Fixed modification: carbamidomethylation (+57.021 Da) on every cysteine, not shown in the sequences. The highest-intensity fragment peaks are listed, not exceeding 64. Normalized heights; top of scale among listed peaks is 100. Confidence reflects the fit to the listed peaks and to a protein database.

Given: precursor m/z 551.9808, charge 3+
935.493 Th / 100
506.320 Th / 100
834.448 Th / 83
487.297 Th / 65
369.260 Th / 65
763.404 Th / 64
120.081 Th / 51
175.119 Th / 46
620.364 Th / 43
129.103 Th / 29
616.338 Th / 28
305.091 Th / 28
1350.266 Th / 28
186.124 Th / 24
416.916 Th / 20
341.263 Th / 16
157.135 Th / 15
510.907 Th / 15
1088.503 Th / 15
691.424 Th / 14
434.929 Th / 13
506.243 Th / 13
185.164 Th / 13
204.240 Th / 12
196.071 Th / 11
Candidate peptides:
1. RLVHNVTAFEAQIR, 99%
Chemical formula: C73H120N24O20 | Theoretical neutral mass: 1652.9111 Da | Precursor mass error: +5.7 ppm | Bond coverage: 9 of 13 | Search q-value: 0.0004 | Protein: Elongation factor 1-alpha (SMACR_03426, A0A8S8ZCE2) | Residues: 615-628 | Stretches of unproven order: R1-V3, A11-I13
Matched peaks: imm. F (120.081), y1 (175.119), a3 (341.263), b3 (369.260), y4 (487.297), b4 (506.320), y5 (616.338), b5 (620.364), y6 (763.404), y7 (834.448), y8 (935.493)

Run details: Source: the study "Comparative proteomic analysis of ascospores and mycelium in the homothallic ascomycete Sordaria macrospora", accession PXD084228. Taxonomy: Sordaria macrospora. Sample details: genotype: wild type; medium: SWG medium. The protein sample was treated with trypsin for digestion. Instrument: Q Exactive HF (fragmentation by HCD).